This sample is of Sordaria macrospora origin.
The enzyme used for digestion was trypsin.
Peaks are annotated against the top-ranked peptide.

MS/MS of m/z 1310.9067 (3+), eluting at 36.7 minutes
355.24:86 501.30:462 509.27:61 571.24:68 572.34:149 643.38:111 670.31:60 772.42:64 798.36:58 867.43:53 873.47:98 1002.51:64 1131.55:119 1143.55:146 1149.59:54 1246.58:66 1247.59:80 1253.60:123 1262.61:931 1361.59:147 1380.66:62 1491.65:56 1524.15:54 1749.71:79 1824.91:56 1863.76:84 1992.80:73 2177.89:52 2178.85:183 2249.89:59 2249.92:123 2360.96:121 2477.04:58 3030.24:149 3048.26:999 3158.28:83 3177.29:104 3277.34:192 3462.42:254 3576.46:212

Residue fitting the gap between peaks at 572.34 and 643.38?
The gap is 71.04, which matches alanine (A), residue mass 71.04.

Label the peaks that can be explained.
501.30 y4; 572.34 y5 +A; 643.38 y6 +A; 772.42 y7 +E; 873.47 y8 +T; 1002.51 y9 +E; 1131.55 y10 +E; 1246.58 y11 +D; 1361.59 y12 +D; 1863.76 y16; 1992.80 y17 +E; 2178.85 y19 +GE; 2249.92 y20 +A; 2477.04 y22 +VQ; 1524.15 y27++; 3277.34 y29 +TE; 3462.42 y31 +GQ; 3576.46 y32 +N; 355.24 b4; 2360.96 y21-NH3; 3030.24 y27-NH3; 3158.28 y28-H2O; 509.27 b6-NH3; 867.43 b9-NH3; 571.24 internal PTEDQ; 670.31 internal PTEDQV; 1247.59 y11 iso1

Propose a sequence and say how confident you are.
AAIVNGQTEPTEDQVQAGEEDEEEDDEETEAAPKEK
Conf.: confident, 99%
Also possible: none found

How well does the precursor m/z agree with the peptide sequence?
Calculation gives m/z 1310.9051, hence an error of +1.2 ppm.